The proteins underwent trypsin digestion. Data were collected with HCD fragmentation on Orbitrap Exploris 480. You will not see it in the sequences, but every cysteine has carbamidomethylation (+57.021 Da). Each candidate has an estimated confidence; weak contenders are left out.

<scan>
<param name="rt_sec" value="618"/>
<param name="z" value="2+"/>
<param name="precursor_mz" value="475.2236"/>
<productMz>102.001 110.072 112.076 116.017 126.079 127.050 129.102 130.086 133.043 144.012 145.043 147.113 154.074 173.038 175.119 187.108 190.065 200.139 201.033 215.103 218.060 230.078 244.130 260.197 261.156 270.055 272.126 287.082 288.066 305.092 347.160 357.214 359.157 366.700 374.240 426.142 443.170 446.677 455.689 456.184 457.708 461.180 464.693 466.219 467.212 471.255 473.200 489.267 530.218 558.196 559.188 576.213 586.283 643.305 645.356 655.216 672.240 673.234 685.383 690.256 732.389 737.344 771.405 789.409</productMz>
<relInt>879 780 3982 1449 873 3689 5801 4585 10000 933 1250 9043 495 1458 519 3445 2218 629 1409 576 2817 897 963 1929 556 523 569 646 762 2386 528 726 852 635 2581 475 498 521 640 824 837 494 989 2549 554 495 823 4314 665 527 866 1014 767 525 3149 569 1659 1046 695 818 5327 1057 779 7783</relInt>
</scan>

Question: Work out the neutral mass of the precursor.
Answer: In daltons, 948.433, from (m/z − 1.00728) × 2.

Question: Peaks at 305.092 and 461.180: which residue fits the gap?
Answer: Gap: 156.088 | Match: lysine (K) with formylation | Residue mass: 156.090

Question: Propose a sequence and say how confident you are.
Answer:
1) CGSK(fo)DNIK - probable, 90%

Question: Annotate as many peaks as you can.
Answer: 147.113 is y_1; 260.197 is y_2; 374.240 is y_3; 489.267 is y_4; 645.356 is y_5; 732.389 is y_6; 366.700 is y_6^2; 789.409 is y_7; 218.060 is b_2; 305.092 is b_3; 461.180 is b_4; 576.213 is b_5; 690.256 is b_6; 129.102 is y_1-18; 130.086 is y_1-17; 357.214 is y_3-17; 471.255 is y_4-18; 771.405 is y_7-18; 287.082 is b_3-18; 443.170 is b_4-18; 558.196 is b_5-18; 559.188 is b_5-17; 672.240 is b_6-18; 673.234 is b_6-17; 133.043 is a_1; 190.065 is a_2; 466.219 is p-18^2; 230.078 is int DN; 244.130 is int SK(fo); 272.126 is int K(fo)D; 359.157 is int SK(fo)D; 473.200 is int SK(fo)DN

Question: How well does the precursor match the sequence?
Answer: We calculate m/z 475.2240, so the error is -0.9 ppm.

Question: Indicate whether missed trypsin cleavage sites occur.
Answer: No missed sites.

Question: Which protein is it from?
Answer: Microtubule-associated protein tau (MAPT, P10636), residues 608 to 615 (shared; other genes: 2).

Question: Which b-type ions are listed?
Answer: b2, b3, b4, b5 and b6.